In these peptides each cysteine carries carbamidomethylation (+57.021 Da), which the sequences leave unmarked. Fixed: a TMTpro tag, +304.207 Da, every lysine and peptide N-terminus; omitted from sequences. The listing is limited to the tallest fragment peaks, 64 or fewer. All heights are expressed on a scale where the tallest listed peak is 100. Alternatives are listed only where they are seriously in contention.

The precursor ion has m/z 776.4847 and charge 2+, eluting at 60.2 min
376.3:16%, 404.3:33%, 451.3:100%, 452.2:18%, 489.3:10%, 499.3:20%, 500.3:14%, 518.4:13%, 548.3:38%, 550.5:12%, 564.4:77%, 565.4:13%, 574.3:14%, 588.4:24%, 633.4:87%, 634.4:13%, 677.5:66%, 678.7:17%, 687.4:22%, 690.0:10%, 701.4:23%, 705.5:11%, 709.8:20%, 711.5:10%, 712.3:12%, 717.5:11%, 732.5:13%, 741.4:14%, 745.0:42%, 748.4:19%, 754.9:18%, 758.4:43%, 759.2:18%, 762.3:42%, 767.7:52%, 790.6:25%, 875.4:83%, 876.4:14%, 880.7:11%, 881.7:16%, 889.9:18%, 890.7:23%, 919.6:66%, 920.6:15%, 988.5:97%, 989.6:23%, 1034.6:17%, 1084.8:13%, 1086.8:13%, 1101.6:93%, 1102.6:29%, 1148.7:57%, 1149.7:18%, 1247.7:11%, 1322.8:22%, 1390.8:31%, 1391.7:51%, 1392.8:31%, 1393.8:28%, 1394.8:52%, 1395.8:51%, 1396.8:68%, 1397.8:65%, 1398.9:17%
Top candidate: VNDEIIIK - almost certain
Modifications: only the fixed ones
Chemical formula: C58[13C]14H124N12[15N]4O20
Calculated monoisotopic mass: 1550.9529 Da
Precursor mass error: +1.3 ppm
Backbone bonds with an ion: 7 of 7
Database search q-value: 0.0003
Protein: Plastin-1 (PLS1, Q14651)
Protein positions: 517-524
Neutral mass: 1550.955 Da
Order taken from the database: none
Marked peaks:
376.3,a1
404.3,b1
451.3,y1
452.2,y1 isotope
518.4,b2
564.4,y2
565.4,y2 isotope
633.4,b3
634.4,b3 isotope
677.5,y3
678.7,y3 isotope
762.3,b4
767.7,parent-18^2+
790.6,y4
875.4,b5
876.4,b5 isotope
919.6,y5
920.6,y5 isotope
988.5,b6
989.6,b6 isotope
1034.6,y6
1101.6,b7
1102.6,b7 isotope
1148.7,y7
1149.7,y7 isotope

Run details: This sample is of Homo sapiens origin. Sample details: material: retina (macular punch inferior to fovea); mixed in multiplex: post-mortem interval 12 h and 18 h, 7 donors; fraction: high pH fraction 23% acetonitrile. For digestion, trypsin was used. Acquired on Orbitrap Eclipse with CID. The fragment scans are low resolution (about ±0.5 m/z).